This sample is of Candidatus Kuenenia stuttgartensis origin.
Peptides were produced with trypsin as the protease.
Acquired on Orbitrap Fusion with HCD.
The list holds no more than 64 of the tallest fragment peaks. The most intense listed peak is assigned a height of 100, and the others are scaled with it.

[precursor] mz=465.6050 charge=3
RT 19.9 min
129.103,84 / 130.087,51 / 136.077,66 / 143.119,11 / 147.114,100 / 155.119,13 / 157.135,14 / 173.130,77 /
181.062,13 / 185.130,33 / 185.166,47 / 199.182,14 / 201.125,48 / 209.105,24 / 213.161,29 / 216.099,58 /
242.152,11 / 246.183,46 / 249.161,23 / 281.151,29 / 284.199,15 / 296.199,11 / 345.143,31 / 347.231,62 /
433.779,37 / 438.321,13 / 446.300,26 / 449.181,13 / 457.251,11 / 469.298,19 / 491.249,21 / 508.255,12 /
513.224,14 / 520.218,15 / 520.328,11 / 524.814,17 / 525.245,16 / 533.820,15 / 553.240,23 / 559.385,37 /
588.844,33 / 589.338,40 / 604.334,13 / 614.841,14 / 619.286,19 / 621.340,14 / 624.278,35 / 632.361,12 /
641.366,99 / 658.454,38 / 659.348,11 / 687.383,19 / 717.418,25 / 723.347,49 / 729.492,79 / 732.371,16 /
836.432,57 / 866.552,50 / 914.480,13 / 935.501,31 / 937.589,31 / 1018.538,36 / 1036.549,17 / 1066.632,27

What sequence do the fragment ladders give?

Since the precursor at m/z 465.6050 has charge 3+, its neutral mass is 1393.793 Da.

With water plus a proton (19.018) as the starting point, the y ladder from the C-terminus reads:
y1 147.114: +128.096 = K
y2 246.183: +99.069 = V
y3 347.231: +101.048 = T
y4 446.300: +99.069 = V
y5 559.385: +113.085 = L/I
y6 658.454: +99.069 = V
y7 729.492: +71.038 = A
y8 866.552: +137.060 = H
y9 937.589: +71.037 = A
y10 1066.632: +129.043 = E
What is left from the last y ion to MH+: 328.17 = residues not identified by this step

b series | from N-terminus | start H+ (1.007):
b2 201.125: +200.118 = possibly L/I + S, or T + V
b? 836.432: +635.307 = residues not identified by this step

b 201.125 plus y 1066.632 differs from the neutral mass plus two protons by 128.05 = Q

Result: <gap 200.118>QEAHAVLVTVK, incomplete where a mass is shown. Each L may be isoleucine.

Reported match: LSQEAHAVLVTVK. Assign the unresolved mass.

200.118: LS, 200.116 by calculation
The whole peptide comes to 1393.793 Da, against 1393.793 measured.

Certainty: near certain, 99%
Peak identities:
y1+: 147.114
y2+: 246.183
y3+: 347.231
y4+: 446.300
y5+: 559.385
y6+: 658.454
y7+: 729.492
y8+: 866.552
y8++: 433.779
y9+: 937.589
y9++: 469.298
y10+: 1066.632
y10++: 533.820
y12++: 641.366
b2+: 201.125
b8+: 836.432
y1-H2O+: 129.103
y1-NH3+: 130.087
y10-H2O++: 524.814
y11-H2O++: 588.844
y11-NH3++: 589.338
y12-H2O++: 632.361
a2+: 173.130
int. VL-CO: 185.166
int. AH: 209.105
int. VL: 213.161
int. SQ: 216.099
int. AVL: 284.199
int. SQE: 345.143